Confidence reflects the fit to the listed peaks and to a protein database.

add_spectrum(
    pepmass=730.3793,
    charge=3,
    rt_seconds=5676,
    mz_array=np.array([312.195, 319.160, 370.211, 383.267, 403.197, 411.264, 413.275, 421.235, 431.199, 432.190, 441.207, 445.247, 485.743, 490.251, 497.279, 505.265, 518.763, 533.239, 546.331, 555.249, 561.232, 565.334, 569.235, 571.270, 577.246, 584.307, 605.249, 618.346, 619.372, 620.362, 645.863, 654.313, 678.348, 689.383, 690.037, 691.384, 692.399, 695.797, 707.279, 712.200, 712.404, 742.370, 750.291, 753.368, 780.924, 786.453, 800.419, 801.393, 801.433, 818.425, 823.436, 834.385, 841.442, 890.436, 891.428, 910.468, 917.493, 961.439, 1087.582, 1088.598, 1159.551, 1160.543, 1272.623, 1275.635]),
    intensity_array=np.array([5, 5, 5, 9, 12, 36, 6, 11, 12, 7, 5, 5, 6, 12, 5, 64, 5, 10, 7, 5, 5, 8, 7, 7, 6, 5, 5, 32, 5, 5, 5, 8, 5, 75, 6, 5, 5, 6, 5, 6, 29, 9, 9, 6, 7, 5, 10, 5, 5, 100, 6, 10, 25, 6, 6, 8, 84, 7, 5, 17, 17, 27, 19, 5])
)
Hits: {"TPLVPGFEC[Propionamide]SGIVEALGDSVK": "99%"}
Mods: propionamide on C9
Chemical formula: C97H157N23O32S
Calculated monoisotopic mass: 2188.1086 Da
Matched intensity: 62%
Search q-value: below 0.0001
Protein match: Synaptic vesicle membrane protein VAT-1 homolog-like (VAT1L, Q9HCJ6)
Species: Homo sapiens
Interpreted peaks:
m/z 818.425: y8
m/z 917.493: y9
m/z 689.383: y7
m/z 505.265: y5
m/z 411.264: b4
m/z 618.346: y6
m/z 712.404: b7
m/z 841.442: b8
m/z 1272.623: b12
m/z 1159.551: b11
m/z 800.419: y8-H2O
m/z 383.267: a4
m/z 565.334: b6
m/z 432.190: internal-C[Propionamide]SGI
m/z 823.436: b8-H2O
m/z 312.195: b3
m/z 1087.582: y11
m/z 801.393: y8-NH3

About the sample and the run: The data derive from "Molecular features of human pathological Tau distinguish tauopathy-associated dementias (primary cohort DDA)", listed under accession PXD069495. Organism: Homo sapiens. Conditions of this sample: material: cerebral cortex; clinical group: chronic traumatic encephalopathy; extract: sarkosyl-insoluble fraction. Enzyme: trypsin. The peptides were measured on timsTOF Pro.